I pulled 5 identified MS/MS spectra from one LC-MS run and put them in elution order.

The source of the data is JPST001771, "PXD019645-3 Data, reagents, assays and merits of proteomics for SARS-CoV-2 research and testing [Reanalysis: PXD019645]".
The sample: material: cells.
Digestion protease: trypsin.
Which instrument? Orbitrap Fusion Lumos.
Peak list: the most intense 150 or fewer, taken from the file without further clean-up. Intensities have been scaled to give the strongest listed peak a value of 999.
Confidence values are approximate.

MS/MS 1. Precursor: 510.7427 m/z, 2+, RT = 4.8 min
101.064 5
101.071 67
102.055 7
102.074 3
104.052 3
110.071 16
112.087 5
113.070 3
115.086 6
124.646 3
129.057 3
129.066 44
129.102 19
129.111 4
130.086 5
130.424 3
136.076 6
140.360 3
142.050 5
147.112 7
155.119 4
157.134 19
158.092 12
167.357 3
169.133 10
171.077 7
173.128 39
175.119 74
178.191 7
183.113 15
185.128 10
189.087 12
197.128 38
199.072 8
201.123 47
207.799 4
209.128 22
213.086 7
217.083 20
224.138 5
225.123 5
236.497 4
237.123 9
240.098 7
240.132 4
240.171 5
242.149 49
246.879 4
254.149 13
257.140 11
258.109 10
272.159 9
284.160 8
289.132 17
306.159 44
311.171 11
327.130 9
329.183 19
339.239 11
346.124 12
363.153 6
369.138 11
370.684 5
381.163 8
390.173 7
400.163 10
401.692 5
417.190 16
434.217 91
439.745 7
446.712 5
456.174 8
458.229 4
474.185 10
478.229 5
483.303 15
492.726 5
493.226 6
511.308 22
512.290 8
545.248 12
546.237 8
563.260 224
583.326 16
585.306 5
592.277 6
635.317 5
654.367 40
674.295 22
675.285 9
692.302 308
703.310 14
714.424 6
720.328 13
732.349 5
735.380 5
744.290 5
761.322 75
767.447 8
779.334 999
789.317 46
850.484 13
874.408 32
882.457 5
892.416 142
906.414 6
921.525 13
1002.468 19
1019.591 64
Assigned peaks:
779.334  y(6)
692.302  y(5)
563.260  y(4)
892.416  y(7)
434.217  y(3)
761.322  y(6)-H2O
175.119  y(1)
101.071  a(2)
242.149  b(3)
201.123  int. LS
306.159  y(2)
129.066  b(2)
173.128  int. LS-CO
874.408  y(7)-H2O
674.295  y(5)-H2O
217.083  int. SE
329.183  b(4)
157.134  int. AL-CO
289.132  y(2)-NH3
417.190  y(3)-NH3
183.113  int. LS-H2O
254.149  int. ALS-H2O
545.248  y(4)-H2O
158.092  y(1)-NH3
346.124  int. SEE
189.087  int. SE-CO
311.171  b(4)-H2O
474.185  int. SEEQ
185.128  int. AL
258.109  int. EQ
272.159  int. ALS
381.163  y(6)-H2O++
546.237  y(4)-NH3
199.072  int. SE-H2O
240.098  int. EQ-H2O
390.173  y(6)++
102.055  immonium E
446.712  y(7)++
112.087  immonium R-NH3
224.138  b(3)-H2O
104.052  immonium M
102.074  a(2) isotope
Putative peptide: GALSEEQMR
Est. probability: 0.99
Calculated monoisotopic mass: 1019.4706 Da
Bonds covered: 7 of 8
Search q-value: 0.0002

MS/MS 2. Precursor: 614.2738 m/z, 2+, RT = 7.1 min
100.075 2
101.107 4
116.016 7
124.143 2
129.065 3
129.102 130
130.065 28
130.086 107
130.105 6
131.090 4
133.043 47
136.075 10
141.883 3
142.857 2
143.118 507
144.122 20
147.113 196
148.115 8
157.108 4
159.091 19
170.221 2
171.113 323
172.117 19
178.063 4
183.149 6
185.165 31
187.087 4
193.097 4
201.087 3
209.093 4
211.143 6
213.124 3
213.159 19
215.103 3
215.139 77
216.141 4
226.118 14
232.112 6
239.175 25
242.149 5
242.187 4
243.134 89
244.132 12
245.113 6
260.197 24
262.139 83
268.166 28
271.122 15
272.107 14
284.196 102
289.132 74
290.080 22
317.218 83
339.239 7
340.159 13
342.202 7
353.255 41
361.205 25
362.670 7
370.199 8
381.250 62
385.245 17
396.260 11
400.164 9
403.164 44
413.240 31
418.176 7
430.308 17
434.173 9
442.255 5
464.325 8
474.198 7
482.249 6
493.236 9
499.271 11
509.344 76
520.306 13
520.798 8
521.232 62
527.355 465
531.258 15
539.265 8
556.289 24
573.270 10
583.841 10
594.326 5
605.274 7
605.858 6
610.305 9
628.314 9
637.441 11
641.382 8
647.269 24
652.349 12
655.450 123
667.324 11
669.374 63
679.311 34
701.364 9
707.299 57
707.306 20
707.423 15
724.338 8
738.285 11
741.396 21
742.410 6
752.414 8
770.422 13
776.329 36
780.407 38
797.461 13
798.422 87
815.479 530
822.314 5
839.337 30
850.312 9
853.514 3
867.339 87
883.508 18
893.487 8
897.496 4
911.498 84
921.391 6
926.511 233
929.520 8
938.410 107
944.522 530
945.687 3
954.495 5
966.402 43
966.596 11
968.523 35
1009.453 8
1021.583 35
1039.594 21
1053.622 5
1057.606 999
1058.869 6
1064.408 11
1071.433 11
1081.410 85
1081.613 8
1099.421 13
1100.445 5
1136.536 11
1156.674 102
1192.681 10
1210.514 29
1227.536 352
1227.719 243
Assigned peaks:
1227.536  parent
147.113  y(1)
129.102  y(1)-H2O
130.086  y(1)-NH3
938.410  a(7)
867.339  b(6)
262.139  y(2)
521.232  b(4)
133.043  immonium C(cam)
966.402  b(7)
679.311  a(5)
839.337  a(6)
361.205  b(3)
707.306  b(5)
159.091  immonium W
244.132  y(2)-H2O
1064.408  b(8)-NH3
1071.433  y(8)
850.312  b(6)-NH3
493.236  a(4)
434.173  b(6)++
148.115  y(1) isotope
605.274  parent-H2O++
245.113  y(2)-NH3
130.105  y(1)-H2O isotope
131.090  y(1)-NH3 isotope
101.107  immonium K
Putative peptide: RGFC[+57.0215]WC[+57.0215]VDK
Est. probability: 0.90
Calculated monoisotopic mass: 1226.5325 Da
Bonds covered: 7 of 8
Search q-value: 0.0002

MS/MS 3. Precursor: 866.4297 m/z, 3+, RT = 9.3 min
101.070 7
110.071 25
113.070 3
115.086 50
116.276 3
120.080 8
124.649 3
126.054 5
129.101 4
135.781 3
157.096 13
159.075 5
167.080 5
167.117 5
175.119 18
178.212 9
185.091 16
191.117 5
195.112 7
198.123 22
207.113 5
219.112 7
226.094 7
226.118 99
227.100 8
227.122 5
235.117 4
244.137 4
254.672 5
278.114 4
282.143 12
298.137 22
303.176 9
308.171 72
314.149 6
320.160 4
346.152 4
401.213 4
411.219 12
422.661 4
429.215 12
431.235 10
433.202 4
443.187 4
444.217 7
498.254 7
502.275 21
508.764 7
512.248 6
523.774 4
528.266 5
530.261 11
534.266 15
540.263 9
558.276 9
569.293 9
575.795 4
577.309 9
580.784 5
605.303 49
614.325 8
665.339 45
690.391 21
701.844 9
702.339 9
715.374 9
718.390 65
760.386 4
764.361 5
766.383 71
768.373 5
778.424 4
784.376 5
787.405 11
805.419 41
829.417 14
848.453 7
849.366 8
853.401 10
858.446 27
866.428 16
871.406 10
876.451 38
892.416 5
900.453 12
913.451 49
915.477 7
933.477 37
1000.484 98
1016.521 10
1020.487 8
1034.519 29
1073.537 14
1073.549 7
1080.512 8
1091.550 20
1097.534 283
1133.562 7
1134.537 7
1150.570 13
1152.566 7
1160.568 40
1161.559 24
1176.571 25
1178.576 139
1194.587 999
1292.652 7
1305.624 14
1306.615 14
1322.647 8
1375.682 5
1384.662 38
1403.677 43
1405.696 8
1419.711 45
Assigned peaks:
1194.587  y(10)
1097.534  y(9)
1178.576  b(13)
226.118  int. PQ
1000.484  y(8)
308.171  b(3)
766.383  y(6)
718.390  b(7)
605.303  b(6)
913.451  y(7)
665.339  y(5)
1419.711  y(12)
1403.677  b(15)
805.419  b(8)
1160.568  b(13)-H2O
876.451  b(9)
933.477  b(10)
1034.519  b(11)
858.446  b(9)-H2O
110.071  immonium H
1176.571  y(10)-H2O
198.123  int. PQ-CO
298.137  int. PEA
690.391  a(7)
502.275  y(4)
1091.550  b(12)
175.119  y(1)
866.428  parent+++
185.091  int. SP
534.266  b(5)
1305.624  y(11)-NH3
1073.537  b(12)-H2O
157.096  int. SP-CO
282.143  int. PPS
429.215  int. PPSF
787.405  b(8)-H2O
530.261  int. PPSFT
1016.521  b(11)-H2O
431.235  y(3)
540.263  y(9)-H2O++
569.293  int. PEALSA
701.844  y(12)-NH3++
702.339  y(12)-NH3++ isotope
303.176  y(2)
577.309  a(6)
120.080  immonium F
1322.647  y(11)
227.100  int. PE
1080.512  y(9)-NH3
195.112  int. PP
508.764  b(11)-H2O++
498.254  int. PEALS
101.070  immonium Q
167.080  int. SP-H2O
580.784  b(13)-H2O++
167.117  int. PP-CO
227.122  int. PQ isotope
159.075  int. SA
235.117  int. HP
Putative peptide: LGHPEALSAGTGSPQPPSFTYAQQR
Est. probability: 0.99
Calculated monoisotopic mass: 2596.2670 Da
Bonds covered: 21 of 24
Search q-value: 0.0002

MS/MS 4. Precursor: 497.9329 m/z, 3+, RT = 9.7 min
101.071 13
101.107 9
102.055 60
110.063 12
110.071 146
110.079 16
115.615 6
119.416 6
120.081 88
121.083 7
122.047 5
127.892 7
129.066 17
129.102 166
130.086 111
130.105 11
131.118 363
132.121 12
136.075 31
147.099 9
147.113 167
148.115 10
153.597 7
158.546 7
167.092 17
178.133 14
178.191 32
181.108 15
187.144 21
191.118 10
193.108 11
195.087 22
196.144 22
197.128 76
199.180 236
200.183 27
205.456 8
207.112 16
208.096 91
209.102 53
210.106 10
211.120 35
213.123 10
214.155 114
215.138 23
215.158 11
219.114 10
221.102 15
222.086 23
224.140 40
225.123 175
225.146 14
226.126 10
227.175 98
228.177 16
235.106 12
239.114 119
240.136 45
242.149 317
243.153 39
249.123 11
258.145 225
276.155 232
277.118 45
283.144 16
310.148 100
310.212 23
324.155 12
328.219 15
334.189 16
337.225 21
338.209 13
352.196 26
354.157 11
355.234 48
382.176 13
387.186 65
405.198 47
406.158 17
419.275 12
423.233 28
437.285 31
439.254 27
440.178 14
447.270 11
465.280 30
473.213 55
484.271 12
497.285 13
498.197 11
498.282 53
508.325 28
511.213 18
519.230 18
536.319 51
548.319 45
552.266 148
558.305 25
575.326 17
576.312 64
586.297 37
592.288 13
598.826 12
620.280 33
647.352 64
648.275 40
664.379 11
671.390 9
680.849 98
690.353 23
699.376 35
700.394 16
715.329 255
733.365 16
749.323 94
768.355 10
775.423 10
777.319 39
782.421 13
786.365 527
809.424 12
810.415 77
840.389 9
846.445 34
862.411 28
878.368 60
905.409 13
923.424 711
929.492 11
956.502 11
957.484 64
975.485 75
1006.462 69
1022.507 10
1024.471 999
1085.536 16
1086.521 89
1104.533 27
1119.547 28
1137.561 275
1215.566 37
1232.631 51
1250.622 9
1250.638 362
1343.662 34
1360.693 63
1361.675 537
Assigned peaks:
1024.471  y(8)
923.424  y(7)
1361.675  y(11)-NH3
786.365  y(6)
1250.638  y(10)
242.149  b(2)
1137.561  y(9)
715.329  y(5)
199.180  int. LI-CO
276.155  y(2)
258.145  y(2)-H2O
225.123  b(2)-NH3
147.113  y(1)
129.102  y(1)-H2O
552.266  y(4)
110.071  immonium H
239.114  int. TH
214.155  a(2)
130.086  y(1)-NH3
310.148  int. THA
680.849  y(11)-H2O++
227.175  int. LI
120.081  immonium F
197.128  int. IT-H2O
1006.462  y(8)-H2O
387.186  y(3)-H2O
1360.693  y(11)-H2O
102.055  immonium E
473.213  int. THAY
209.102  int. HA
1232.631  y(10)-H2O
355.234  b(3)
405.198  y(3)
277.118  int. FE
224.140  b(2)-H2O
243.153  b(2) isotope
211.120  int. TH-CO
136.075  immonium Y
465.280  int. LITH
423.233  int. ITHA
1119.547  y(9)-H2O
200.183  int. LI-CO isotope
352.196  int. ITH
215.138  int. IT
337.225  b(3)-H2O
187.144  int. IT-CO
519.230  int. HAYF
406.158  int. FEE
334.189  int. ITH-H2O
228.177  int. LI isotope
207.112  int. AY-CO
181.108  int. HA-CO
221.102  int. TH-H2O
225.146  b(2)-H2O isotope
440.178  int. YFE
382.176  int. AYF
905.409  y(7)-H2O
338.209  b(3)-NH3
101.071  immonium Q
235.106  int. AY
215.158  a(2) isotope
130.105  y(1)-H2O isotope
249.123  int. FE-CO
226.126  b(2)-NH3 isotope
210.106  int. HA isotope
768.355  y(6)-H2O
148.115  y(1) isotope
101.107  immonium K
121.083  immonium F isotope
Putative peptide: LQLITHAYFEEK
Est. probability: 0.99
Calculated monoisotopic mass: 1490.7769 Da
Bonds covered: 10 of 11
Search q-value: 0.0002

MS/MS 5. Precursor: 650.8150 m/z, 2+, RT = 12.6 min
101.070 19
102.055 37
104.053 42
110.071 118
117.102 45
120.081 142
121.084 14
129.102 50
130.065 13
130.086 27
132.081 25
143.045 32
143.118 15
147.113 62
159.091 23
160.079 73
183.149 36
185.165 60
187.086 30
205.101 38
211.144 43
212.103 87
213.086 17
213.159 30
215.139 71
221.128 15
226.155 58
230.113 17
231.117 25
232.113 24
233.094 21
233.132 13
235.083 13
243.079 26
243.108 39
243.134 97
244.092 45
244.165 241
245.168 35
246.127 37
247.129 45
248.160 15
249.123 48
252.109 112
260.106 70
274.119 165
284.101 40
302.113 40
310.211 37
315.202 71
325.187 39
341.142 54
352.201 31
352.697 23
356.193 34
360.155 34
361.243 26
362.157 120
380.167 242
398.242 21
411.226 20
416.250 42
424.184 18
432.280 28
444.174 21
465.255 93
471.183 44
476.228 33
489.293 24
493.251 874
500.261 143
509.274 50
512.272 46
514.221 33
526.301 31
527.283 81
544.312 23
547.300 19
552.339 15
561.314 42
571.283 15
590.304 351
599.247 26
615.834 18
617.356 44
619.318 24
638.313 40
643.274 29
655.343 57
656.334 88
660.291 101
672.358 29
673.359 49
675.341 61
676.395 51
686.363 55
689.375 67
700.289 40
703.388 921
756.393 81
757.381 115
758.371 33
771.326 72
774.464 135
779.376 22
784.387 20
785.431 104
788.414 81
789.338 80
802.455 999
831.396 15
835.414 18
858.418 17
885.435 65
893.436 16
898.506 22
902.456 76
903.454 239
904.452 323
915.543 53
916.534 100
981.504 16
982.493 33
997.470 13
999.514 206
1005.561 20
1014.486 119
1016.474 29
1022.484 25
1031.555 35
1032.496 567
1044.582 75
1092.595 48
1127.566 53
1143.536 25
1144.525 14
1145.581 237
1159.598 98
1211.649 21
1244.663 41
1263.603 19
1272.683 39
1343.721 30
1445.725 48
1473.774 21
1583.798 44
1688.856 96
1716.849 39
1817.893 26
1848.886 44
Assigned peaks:
999.514  y(8)
274.119  a(2)
500.261  y(8)++
788.414  y(6)
902.456  y(7)
885.435  y(7)-NH3
147.113  y(1)
675.341  y(5)
129.102  y(1)-H2O
512.272  y(4)
284.101  b(2)-H2O
302.113  b(2)
982.493  y(8)-NH3
130.086  y(1)-NH3
159.091  immonium W
411.226  y(3)
981.504  y(8)-H2O
248.160  y(2)
Putative peptide: DWPNIYTYTK
Est. probability: 0.90
Calculated monoisotopic mass: 1299.6136 Da
Bonds covered: 8 of 9
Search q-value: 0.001